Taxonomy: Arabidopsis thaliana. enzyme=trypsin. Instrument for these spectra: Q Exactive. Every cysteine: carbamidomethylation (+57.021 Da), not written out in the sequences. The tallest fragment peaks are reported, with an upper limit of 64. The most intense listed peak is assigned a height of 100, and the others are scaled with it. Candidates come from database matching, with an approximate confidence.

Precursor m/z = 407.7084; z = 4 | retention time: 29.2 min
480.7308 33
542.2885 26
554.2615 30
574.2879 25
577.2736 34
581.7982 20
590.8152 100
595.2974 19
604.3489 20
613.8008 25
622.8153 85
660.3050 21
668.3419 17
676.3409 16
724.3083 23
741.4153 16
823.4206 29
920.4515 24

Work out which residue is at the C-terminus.
Lysine, written K.

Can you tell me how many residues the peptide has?
It has 13 residues.

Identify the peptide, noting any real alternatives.
1. FVHPNIDHM[Oxidation]IFNK (prob. 99%)

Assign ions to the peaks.
542.2885,y9-CH4SO^2+
554.2615,b9^2+
574.2879,y9^2+
590.8152,y10-CH4SO^2+
595.2974,b5
604.3489,y5-CH4SO
613.8008,y10-H2O^2+
622.8153,y10^2+
668.3419,y5
741.4153,y6-CH4SO
823.4206,b7
920.4515,y7

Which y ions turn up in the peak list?
y5, y7, y9 and y10.